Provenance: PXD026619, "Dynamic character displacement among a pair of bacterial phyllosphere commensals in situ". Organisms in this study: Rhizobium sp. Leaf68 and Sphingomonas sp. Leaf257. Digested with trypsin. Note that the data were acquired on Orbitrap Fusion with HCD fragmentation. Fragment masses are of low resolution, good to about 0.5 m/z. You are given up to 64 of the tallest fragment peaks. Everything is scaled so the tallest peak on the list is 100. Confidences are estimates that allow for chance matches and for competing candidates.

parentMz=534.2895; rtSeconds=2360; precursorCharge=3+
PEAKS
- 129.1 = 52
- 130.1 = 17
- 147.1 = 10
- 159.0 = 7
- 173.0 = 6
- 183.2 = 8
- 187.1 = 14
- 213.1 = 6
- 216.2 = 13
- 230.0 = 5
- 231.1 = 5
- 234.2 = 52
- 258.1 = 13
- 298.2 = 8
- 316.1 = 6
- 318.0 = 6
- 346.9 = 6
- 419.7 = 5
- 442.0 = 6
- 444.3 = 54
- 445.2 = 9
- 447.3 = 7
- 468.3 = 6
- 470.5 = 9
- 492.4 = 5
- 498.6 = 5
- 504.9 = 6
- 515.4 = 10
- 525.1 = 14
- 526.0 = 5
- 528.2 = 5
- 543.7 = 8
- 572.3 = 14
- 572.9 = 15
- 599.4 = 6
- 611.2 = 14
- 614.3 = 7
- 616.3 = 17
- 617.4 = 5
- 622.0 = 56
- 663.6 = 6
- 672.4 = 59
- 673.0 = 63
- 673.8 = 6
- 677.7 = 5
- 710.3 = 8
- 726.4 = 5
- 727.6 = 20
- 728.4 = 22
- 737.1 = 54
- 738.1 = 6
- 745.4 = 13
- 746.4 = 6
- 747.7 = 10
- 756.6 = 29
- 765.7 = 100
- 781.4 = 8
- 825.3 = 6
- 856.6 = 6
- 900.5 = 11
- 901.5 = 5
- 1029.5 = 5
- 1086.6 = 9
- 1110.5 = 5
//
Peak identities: y1 at 147.1; y2 at 234.2; y4 at 444.3; y5 at 515.4; y6 at 616.3; y7 at 745.4; y10++ at 572.3; y11++ at 622.0; y12++ at 672.4; y13++ at 737.1; y14++ at 765.7; b3 at 258.1; b6 at 614.3; b8 at 856.6; b10 at 1086.6; b10++ at 543.7; y2-H2O at 216.2; y6-NH3 at 599.4; y14-H2O++ at 756.6; a3 at 230.0; b2 or y1-H2O at 129.1; y4 13C at 445.2; y6 13C at 617.4; y7 13C at 746.4
Best match: AGETVRIEETAPISK (confidence 99%)
Formula: C68H117N19O25
Monoisotopic mass: 1599.8468 Da
Error: -0.1 ppm
Measured neutral mass: 1599.847 Da
Stretches of unproven order: I7-E8, P12-I13